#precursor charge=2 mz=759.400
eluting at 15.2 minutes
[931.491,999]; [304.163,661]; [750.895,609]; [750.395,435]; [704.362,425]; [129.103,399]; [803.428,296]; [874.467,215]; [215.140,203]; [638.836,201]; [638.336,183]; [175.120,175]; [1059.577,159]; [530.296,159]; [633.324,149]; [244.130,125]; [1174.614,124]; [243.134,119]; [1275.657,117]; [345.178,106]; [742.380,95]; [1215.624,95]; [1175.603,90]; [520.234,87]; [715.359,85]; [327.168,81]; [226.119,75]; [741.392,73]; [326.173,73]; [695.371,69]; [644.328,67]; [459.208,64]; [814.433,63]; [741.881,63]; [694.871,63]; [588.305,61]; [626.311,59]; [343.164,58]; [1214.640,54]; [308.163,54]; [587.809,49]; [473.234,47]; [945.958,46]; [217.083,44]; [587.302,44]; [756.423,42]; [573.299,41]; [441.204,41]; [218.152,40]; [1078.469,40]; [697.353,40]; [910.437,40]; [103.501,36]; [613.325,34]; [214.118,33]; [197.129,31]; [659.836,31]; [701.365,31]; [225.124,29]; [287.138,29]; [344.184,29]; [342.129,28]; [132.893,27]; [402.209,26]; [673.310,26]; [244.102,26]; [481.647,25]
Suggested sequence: ELTDKGAVALTDER - 99%
Mods: none | Formula: C63H108N18O25 | Explained intensity: 79% | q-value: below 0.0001 | Protein: P-type Ca(2+) transporter (DEACI_0138, A0A8S0W547) | Species: Acididesulfobacillus acetoxydans | Neutral mass: 1516.785 Da | Stretches of unproven order: T11-D12
Peak assignments: 175.120 (y1+ +R) | 304.163 (y2+ +E) | 520.234 (y4+ +TD) | 633.324 (y5+ +L) | 704.362 (y6+ +A) | 803.428 (y7+ +V) | 874.467 (y8+ +A) | 931.491 (y9+ +G) | 1059.577 (y10+ +K) | 530.296 (y10++) | 1174.614 (y11+ +D) | 587.809 (y11++) | 1275.657 (y12+ +T) | 638.336 (y12++) | 694.871 (y13++ +L) | 243.134 (b2+ +EL) | 344.184 (b3+ +T) | 459.208 (b4+ +D) | 587.302 (b5+ +K) | 644.328 (b6+ +G) | 715.359 (b7+ +A) | 814.433 (b8+ +V) | 1214.640 (b12+) | 287.138 (y2-NH3+) | 225.124 (b2-H2O+) | 326.173 (b3-H2O+) | 441.204 (b4-H2O+) | 626.311 (b6-H2O+) | 697.353 (b7-H2O+) | 215.140 (a2+) | 750.395 (precursor-H2O++) | 750.895 (precursor-NH3++) | 217.083 (int TD) | 244.130 (int DK) | 327.168 (int TDK-H2O) | 345.178 (int TDK) | 638.836 (y12++ 13C) | 695.371 (y13++ 13C)

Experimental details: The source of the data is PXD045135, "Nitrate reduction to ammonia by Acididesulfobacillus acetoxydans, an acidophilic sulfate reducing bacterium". organism=Acididesulfobacillus acetoxydans. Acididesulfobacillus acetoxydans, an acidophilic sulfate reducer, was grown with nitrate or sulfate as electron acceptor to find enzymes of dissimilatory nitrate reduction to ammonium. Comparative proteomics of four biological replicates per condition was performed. enzyme=trypsin. Data were collected with HCD fragmentation on Orbitrap Exploris 480.